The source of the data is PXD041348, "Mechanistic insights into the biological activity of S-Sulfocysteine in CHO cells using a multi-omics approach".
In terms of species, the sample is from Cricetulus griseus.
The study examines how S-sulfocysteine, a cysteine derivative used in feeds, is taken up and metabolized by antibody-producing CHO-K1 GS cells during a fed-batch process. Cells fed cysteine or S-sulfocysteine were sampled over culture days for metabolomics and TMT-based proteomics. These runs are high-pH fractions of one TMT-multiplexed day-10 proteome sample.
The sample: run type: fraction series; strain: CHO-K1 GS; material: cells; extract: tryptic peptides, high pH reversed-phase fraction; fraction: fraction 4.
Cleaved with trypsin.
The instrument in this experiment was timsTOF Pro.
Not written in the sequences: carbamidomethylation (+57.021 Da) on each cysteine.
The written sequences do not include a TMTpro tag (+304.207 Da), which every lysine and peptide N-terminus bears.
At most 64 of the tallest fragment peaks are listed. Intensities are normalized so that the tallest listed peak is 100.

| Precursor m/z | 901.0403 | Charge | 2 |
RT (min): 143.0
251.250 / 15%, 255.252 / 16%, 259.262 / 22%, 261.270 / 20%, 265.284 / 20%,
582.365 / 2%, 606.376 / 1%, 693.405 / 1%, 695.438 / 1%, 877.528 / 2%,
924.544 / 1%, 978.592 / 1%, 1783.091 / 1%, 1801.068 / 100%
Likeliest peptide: TSLSALTQLMK, probability 90%
Molecular formula: C67[13C]14H143N15[15N]4O23S; Error: -0.9 ppm; Backbone bonds with an ion: 6 of 10; Precursor neutral mass: 1800.066 Da
Peak assignments: 582.365 = y2, 606.376 = b3, 693.405 = b4, 695.438 = y3, 877.528 = b6, 924.544 = y5, 978.592 = b7, 1801.068 = prec